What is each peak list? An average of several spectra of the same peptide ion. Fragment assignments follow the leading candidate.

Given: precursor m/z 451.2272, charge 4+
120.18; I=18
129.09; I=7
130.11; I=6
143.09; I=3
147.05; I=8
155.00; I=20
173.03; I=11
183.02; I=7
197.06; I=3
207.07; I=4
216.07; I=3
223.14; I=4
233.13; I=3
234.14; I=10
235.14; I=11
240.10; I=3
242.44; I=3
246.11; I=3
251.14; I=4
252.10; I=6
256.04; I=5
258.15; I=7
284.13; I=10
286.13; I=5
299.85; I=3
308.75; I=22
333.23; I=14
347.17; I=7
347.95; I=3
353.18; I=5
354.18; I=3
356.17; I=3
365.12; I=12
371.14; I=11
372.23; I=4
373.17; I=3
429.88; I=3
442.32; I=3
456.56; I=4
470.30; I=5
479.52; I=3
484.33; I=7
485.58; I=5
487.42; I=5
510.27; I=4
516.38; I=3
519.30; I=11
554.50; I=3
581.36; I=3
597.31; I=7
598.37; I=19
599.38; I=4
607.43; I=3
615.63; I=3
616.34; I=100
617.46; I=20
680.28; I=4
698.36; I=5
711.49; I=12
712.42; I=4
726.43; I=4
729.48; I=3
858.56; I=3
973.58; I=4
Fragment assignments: y1 at 147.05; y2 at 234.14; y3 at 347.17; y4 at 484.33; y5 at 598.37; y6 at 711.49; y7 at 858.56; y8 at 973.58; y8++ at 487.42; y1-H2O at 129.09; y5-NH3 at 581.36; b7-H2O at 698.36; a2 at 173.03; immonium F at 120.18; y5 iso1 at 599.38; y6 iso1 at 712.42
Proposed sequence: EAFSHSGLDFLNHLSK
Probability: 99%
Other possibilities: none found
Calculated mass: 1800.8795 Da

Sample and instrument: Sample species: Escherichia coli. How were the ions fragmented? By HCD. Fragment masses are of low resolution, good to about 0.5 m/z.